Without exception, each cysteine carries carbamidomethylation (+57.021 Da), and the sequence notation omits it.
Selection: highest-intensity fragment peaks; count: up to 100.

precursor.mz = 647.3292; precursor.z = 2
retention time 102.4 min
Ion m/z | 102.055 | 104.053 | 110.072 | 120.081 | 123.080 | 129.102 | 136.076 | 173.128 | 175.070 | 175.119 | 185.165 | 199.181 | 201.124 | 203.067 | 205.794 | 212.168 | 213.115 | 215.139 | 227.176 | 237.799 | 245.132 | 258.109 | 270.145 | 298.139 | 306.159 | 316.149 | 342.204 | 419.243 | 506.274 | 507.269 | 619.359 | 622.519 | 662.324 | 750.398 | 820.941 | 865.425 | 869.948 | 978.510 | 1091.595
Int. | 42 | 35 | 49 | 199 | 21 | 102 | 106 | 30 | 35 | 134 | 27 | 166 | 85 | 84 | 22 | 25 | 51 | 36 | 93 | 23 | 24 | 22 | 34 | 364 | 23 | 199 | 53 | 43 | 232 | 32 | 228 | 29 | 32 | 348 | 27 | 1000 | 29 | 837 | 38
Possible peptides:
  DSILDMISLMR (very strong)
Elemental formula: C54H96N14O18S2; Calculated monoisotopic mass: 1292.6468 Da; Precursor mass error: -2.3 ppm; Observed mass: 1292.644 Da
Peak assignments: 865.425 [y7], 978.510 [y8], 298.139 [b3-H2O], 750.398 [y6], 506.274 [y4], 619.359 [y5], 316.149 [b3], 199.181 [int. IL-CO], 175.119 [y1], 227.176 [int. IL], 201.124 [int. SI], 203.067 [b2], 342.204 [int. ILD], 419.243 [y3], 1091.595 [y9], 175.070 [a2], 104.053 [imm M], 173.128 [int. SI-CO], 245.132 [int. MI], 306.159 [y2]

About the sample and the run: The sample derives from Homo sapiens. Recorded for this sample: material: lung tissue; clinical group: adjacent non-malignant lung tissue; method: nanoLC-MS/MS, Q Exactive Plus, data-dependent, label-free. Ion dissociation was performed by HCD.